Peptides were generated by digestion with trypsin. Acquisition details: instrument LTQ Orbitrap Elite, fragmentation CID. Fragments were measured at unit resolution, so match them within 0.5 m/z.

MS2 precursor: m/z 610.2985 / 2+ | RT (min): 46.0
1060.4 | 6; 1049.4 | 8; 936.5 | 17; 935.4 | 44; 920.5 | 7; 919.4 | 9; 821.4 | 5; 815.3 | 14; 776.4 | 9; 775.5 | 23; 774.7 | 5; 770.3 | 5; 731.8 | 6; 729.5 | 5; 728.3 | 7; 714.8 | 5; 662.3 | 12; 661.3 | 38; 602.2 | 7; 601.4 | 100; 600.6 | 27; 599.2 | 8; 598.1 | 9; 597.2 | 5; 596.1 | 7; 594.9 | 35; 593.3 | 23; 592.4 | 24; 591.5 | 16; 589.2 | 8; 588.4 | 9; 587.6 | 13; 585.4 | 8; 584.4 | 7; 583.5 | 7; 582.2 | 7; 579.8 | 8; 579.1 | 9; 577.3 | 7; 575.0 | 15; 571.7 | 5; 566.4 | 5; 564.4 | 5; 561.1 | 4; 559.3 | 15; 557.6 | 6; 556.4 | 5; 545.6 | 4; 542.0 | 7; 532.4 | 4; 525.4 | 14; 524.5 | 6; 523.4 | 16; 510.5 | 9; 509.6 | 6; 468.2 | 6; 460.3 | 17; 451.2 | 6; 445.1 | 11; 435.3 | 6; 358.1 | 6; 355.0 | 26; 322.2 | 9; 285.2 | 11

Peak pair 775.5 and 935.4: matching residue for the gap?
Gap 159.9: cysteine (C) with carbamidomethylation, residue mass 160.0.

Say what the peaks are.
285.2 (b2) | 322.2 (y2) | 435.3 (y3) | 445.1 (b3) | 468.2 (y7^2) | 525.4 (y8^2) | 559.3 (b4) | 601.4 (precursor-H2O^2) | 661.3 (y5) | 662.3 (y5 M+1) | 775.5 (y6) | 776.4 (y6 M+1) | 935.4 (y7) | 936.5 (y7 M+1) | 1049.4 (y8)

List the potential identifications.
[Carbamidomethyl]-LNC[Carbamidomethyl]NPELFR
Probability correct: 0.85

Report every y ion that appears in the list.
y2, y3, y5, y6, y7 and y8.

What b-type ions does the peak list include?
b2, b3 and b4.

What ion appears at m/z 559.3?
The signal at m/z 559.3 is annotated b4: the first 4 residues (LNCN), charge 1+.